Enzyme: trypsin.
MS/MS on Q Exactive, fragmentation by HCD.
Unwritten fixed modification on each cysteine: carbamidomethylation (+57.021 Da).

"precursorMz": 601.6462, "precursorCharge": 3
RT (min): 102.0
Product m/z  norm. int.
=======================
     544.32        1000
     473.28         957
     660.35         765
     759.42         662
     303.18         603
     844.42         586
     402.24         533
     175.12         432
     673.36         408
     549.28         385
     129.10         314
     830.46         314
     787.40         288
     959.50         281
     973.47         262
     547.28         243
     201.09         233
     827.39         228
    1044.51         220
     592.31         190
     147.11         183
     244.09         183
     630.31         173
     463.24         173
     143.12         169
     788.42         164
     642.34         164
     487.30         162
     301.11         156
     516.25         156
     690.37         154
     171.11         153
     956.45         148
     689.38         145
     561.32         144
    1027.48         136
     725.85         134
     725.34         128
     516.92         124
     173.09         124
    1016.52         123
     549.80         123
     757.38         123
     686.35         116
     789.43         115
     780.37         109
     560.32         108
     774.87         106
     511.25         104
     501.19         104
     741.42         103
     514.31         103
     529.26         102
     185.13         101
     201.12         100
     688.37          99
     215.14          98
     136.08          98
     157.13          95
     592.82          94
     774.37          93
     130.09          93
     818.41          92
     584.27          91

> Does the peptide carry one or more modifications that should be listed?
None to report.

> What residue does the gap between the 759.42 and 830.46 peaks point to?
Taking the difference yields 71.04, in agreement with alanine (A), residue mass 71.04.

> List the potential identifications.
KDTTTIVAEGNEAAVGAR
Posterior probability: 99%

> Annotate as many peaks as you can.
175.12 [y1]; 303.18 [y3]; 402.24 [y4]; 473.28 [y5]; 544.32 [y6]; 673.36 [y7]; 787.40 [y8]; 844.42 [y9]; 973.47 [y10]; 1044.51 [y11]; 173.09 [b3 2+]; 660.35 [b6]; 759.42 [b7]; 830.46 [b8]; 959.50 [b9]; 1016.52 [b10]; 630.31 [b12 2+]; 827.39 [y9-NH3]; 956.45 [y10-NH3]; 1027.48 [y11-NH3]; 529.26 [b5-H2O]; 642.34 [b6-H2O]; 741.42 [b7-H2O]; 143.12 [VA-CO internal]; 171.11 [VA internal]; 201.09 [AE internal]; 215.14 [TI internal]; 244.09 [NE internal]; 301.11 [EGN internal]

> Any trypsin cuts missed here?
1 skipped, after K1.

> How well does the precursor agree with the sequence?
Against the calculated m/z of 601.6463, the error is -0.1 ppm.

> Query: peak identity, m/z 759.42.
The annotation at m/z 759.42 is b7, which stands for the first 7 residues (KDTTTIV), charge 1+.